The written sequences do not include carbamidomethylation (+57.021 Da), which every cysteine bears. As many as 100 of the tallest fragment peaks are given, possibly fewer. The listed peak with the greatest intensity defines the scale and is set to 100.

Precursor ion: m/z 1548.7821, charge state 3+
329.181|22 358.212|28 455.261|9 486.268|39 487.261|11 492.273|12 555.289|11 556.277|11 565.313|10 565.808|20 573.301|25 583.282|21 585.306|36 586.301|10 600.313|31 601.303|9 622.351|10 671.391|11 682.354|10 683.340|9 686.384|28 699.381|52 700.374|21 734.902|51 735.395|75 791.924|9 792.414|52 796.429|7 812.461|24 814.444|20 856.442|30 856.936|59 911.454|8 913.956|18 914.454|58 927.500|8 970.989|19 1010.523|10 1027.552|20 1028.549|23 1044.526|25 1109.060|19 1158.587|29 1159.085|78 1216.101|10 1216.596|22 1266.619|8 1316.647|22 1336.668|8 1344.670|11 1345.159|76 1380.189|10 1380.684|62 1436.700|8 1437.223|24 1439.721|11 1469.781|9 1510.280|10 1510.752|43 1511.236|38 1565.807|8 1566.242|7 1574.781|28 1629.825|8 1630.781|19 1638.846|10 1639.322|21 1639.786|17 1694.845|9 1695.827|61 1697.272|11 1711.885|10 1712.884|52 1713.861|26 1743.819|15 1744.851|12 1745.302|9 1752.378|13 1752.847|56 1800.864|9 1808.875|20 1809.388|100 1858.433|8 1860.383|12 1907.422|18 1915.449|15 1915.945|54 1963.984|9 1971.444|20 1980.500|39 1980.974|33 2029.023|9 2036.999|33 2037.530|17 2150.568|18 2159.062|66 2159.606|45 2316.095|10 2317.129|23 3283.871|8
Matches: {"TNIPFLQNVLNNQQFLAGTVDTQFIDENPELFQ(+0.98)LRPAQNR": "70%", "TNIPFLQNVLNNQQFLAGTVDTQFIDENPELFQLRPAQN(+0.98)R": "15%", "TNIPFLQNVLNNQQFLAGTVDTQFIDENPELFQLRPAQ(+0.98)NR": "10%"}
Positional isomers that this scan does not fully resolve.
Peak annotations (top candidate): b3 = 329.181, IPF internal = 358.212, LQNV internal = 455.261, PFLQ internal = 486.268, y8²⁺ = 492.273, b5-H2O = 555.289, b5-NH3 = 556.277, y9²⁺ = 565.808, b5 = 573.301, y5 = 585.306, PFLQN internal = 600.313, y10²⁺ = 622.351, b6 = 686.384, PFLQNV internal = 699.381, y12²⁺ = 735.395, y13²⁺ = 792.414, b7-H2O = 796.429, b7 = 814.444, y14²⁺ = 856.936, b8-NH3 = 911.454, y15²⁺ = 914.454, y16²⁺ = 970.989, b9-NH3 = 1010.523, b9 = 1027.552, b9 iso1 = 1028.549, y17²⁺ = 1044.526, y19²⁺ = 1159.085, y20²⁺ = 1216.596, y22²⁺ = 1316.647, y23²⁺ = 1345.159, y24²⁺ = 1380.684, y25²⁺ = 1437.223, y12 = 1469.781, y26²⁺ = 1510.752, y13-H2O = 1565.807, y27²⁺ = 1574.781, y28-H2O²⁺ = 1629.825, y14-H2O = 1694.845, y29²⁺ = 1695.827, y14 = 1712.884, y30²⁺ = 1752.847, y31-NH3²⁺ = 1800.864, y31²⁺ = 1809.388, y33-NH3²⁺ = 1907.422, y33²⁺ = 1915.945, y34-NH3²⁺ = 1971.444, y19 = 2317.129

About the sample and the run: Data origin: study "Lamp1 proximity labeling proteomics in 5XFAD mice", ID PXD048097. The sample is from Mus musculus. Experimental condition: treatment: proximity labeling with Lamp1 bait. Peptides were generated by digestion with trypsin. The fragmentation method was HCD, and the measurements were made on Q Exactive.